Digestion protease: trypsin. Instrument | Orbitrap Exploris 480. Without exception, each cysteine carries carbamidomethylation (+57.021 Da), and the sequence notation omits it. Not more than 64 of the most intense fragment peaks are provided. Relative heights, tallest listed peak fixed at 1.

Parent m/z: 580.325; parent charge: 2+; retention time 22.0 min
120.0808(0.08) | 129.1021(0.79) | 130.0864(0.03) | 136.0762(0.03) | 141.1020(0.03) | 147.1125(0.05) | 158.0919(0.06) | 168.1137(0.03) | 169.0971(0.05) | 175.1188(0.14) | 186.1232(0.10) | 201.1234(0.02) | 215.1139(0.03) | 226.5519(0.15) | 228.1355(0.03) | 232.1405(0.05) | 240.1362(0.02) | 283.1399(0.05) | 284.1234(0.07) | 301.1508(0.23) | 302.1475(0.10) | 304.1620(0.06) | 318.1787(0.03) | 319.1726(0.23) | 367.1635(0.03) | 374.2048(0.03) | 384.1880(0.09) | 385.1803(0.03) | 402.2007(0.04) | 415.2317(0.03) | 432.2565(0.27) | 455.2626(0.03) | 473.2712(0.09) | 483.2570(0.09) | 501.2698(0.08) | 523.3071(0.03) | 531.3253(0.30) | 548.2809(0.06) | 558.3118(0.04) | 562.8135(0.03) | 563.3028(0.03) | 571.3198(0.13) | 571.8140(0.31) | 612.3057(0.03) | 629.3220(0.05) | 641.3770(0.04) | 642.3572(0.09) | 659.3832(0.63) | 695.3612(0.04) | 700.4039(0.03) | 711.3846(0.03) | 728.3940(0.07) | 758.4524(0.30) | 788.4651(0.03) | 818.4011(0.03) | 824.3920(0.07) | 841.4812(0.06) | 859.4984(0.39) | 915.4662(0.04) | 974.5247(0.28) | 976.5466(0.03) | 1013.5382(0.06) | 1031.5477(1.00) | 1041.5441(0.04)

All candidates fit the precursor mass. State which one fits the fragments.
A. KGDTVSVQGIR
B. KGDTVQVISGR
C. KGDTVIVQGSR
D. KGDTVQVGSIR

Final answer: B, KGDTVQVISGR.

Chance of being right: 0.99
Fragment assignments: {"y1-NH3": 158.0919, "b2-H2O": 168.1137, "b2-NH3": 169.0971, "y1": 175.1188, "b2": 186.1232, "int. TV": 201.1234, "y2-NH3": 215.1139, "int. VQ": 228.1355, "y2": 232.1405, "b3-H2O": 283.1399, "b3-NH3": 284.1234, "b3": 301.1508, "y3-NH3": 302.1475, "y3": 319.1726, "a4": 374.2048, "b4-H2O": 384.1880, "b4": 402.2007, "y4-NH3": 415.2317, "y4": 432.2565, "a5": 473.2712, "b5-H2O": 483.2570, "b5": 501.2698, "y5": 531.3253, "precursor-H2O++": 571.3198, "precursor-NH3++": 571.8140, "b6": 629.3220, "y6-H2O": 641.3770, "y6-NH3": 642.3572, "y6": 659.3832, "a7": 700.4039, "b7": 728.3940, "y7": 758.4524, "b8": 841.4812, "y8": 859.4984, "y9": 974.5247, "y10-H2O": 1013.5382, "y10": 1031.5477}